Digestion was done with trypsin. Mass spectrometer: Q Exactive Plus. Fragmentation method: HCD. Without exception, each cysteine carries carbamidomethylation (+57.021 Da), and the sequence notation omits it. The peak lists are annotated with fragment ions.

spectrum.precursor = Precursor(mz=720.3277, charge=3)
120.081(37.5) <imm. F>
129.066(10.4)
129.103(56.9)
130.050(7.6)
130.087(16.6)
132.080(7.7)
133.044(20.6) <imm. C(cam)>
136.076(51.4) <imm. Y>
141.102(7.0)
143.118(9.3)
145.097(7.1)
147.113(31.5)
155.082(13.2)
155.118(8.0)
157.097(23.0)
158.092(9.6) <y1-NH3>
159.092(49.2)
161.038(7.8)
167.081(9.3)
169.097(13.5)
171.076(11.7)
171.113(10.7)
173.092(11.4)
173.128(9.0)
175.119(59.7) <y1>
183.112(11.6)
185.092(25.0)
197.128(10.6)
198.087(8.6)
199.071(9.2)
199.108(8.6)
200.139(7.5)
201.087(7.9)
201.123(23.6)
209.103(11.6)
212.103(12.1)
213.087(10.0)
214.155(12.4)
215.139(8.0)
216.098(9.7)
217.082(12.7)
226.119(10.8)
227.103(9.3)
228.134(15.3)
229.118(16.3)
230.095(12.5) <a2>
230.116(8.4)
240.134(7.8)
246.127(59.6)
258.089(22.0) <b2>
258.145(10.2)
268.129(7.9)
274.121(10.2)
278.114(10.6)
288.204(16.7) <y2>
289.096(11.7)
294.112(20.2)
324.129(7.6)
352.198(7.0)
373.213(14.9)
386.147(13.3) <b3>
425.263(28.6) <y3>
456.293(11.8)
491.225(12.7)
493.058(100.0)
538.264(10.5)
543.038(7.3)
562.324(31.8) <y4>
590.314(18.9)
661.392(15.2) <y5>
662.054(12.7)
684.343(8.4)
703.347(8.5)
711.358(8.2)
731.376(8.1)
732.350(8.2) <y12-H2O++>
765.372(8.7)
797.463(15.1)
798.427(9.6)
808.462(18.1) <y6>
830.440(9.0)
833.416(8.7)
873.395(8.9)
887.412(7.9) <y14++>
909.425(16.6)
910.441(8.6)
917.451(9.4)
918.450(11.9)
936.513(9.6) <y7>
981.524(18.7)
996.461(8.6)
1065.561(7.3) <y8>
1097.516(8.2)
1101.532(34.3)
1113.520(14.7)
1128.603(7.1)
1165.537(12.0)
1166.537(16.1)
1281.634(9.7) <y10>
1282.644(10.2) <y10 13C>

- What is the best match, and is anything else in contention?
  PCQYEAESEEQFVHHIR
Conf.: 0.99
Runners-up: none in contention